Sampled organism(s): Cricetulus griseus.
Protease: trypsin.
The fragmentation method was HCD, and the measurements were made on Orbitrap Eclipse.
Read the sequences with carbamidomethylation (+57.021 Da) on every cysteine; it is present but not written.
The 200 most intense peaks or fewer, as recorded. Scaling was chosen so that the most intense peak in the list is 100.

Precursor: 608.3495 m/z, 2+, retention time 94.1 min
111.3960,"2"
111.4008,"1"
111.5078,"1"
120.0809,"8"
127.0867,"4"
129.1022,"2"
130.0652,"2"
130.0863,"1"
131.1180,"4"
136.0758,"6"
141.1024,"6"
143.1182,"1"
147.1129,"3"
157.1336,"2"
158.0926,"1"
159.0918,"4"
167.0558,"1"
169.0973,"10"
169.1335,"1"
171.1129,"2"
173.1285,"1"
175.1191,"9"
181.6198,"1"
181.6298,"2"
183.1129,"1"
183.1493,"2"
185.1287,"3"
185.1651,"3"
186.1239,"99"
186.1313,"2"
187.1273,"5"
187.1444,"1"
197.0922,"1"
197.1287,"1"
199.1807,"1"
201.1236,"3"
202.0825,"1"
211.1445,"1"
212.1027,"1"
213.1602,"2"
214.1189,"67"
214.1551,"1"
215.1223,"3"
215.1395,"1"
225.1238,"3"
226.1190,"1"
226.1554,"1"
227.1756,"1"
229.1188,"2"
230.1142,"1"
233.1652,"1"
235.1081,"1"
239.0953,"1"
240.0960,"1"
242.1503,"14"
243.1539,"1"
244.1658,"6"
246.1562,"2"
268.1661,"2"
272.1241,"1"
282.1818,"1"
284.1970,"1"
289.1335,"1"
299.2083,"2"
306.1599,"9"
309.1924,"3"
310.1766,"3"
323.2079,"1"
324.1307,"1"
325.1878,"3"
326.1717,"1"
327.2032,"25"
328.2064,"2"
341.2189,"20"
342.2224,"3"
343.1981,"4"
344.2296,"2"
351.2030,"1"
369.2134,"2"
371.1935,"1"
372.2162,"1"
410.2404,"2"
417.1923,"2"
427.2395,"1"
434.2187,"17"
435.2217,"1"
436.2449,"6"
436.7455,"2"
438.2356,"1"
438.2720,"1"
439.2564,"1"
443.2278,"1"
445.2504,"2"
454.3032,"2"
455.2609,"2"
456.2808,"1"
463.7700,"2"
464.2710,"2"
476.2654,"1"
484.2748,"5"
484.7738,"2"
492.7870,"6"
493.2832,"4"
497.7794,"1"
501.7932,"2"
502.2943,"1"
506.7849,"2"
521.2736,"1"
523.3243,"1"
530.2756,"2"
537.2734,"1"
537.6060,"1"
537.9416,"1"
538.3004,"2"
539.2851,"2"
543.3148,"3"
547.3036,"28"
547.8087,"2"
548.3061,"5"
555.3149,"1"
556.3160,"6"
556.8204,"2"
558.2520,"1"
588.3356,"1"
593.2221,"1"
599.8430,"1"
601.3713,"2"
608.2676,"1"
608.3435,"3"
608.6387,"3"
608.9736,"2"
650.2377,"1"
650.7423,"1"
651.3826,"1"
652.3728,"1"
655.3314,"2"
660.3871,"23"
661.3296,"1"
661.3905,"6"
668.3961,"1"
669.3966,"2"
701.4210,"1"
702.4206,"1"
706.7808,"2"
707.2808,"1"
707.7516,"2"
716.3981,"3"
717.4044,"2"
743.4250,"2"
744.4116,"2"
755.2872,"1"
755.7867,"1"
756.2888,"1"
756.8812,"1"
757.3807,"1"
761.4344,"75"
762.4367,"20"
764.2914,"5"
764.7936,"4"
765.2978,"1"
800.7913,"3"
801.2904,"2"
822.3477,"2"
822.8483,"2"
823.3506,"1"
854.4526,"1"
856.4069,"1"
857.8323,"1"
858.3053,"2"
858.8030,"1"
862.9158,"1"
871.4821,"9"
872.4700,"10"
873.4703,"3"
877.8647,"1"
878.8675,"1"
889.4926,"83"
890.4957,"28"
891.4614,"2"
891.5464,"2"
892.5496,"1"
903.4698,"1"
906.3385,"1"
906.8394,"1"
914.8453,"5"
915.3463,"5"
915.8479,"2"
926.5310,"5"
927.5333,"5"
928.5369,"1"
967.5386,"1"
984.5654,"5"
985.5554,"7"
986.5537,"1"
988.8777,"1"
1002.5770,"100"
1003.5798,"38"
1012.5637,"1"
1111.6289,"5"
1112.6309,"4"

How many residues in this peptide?
The peptide is 10 residues long.

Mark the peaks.
  175.12 y1 +R
  306.16 y2 +M
  434.22 y3 +Q
  547.30 y4 +L
  660.39 y5 +L
  761.43 y6 +T
  889.49 y7 +Q
  445.25 y7²⁺
  1002.58 y8 +L
  501.79 y8²⁺
  214.12 b2 +NV
  327.20 b3 +L
  455.26 b4 +Q
  669.40 b6 +TL
  158.09 y1-NH3
  289.13 y2-NH3
  417.19 y3-NH3
  530.28 y4-NH3
  743.43 y6-H2O
  744.41 y6-NH3
  372.22 y6-H2O²⁺
  871.48 y7-H2O
  872.47 y7-NH3
  436.24 y7-H2O²⁺
  984.57 y8-H2O
  985.56 y8-NH3
  492.79 y8-H2O²⁺
  197.09 b2-NH3
  309.19 b3-H2O
  310.18 b3-NH3
  438.24 b4-NH3
  538.30 b5-H2O
  539.29 b5-NH3
  651.38 b6-H2O
  652.37 b6-NH3
  186.12 a2
  299.21 a3
  185.17 internal-VL-CO
  187.14 internal-TL-CO
  197.13 internal-TL-H2O
  199.18 internal-LL-CO
  212.10 internal-QT-H2O
  213.16 internal-VL
  214.16 internal-LQ-CO
  215.14 internal-TL
  227.18 internal-LL
  230.11 internal-QT
  242.15 internal-LQ
  325.19 internal-LQT-H2O
  341.22 internal-VLQ
  343.20 internal-LQT
  456.28 internal-LQTL
  187.13 a2 M+1
  215.12 b2 M+1
  243.15 internal-LQ M+1
  328.21 b3 M+1
  342.22 internal-VLQ M+1
  435.22 y3 M+1
  436.75 y7-H2O²⁺ M+1
  502.29 y8²⁺ M+1
  548.31 y4 M+1
  661.39 y5 M+1
  762.44 y6 M+1
  873.47 y7-NH3 M+1
  890.50 y7 M+1
  986.55 y8-NH3 M+1
  1003.58 y8 M+1

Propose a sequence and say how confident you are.
NVLQTLLQMR 99%
Likely interfering peptide: ALVAEALQVPQLAAEAVK/3 at m/z 607.69, with y1 147.11, b2 185.13, b3 284.20, b5 484.27, b6 555.31, y6 588.34, b7 668.40, y7 701.42, y9 926.53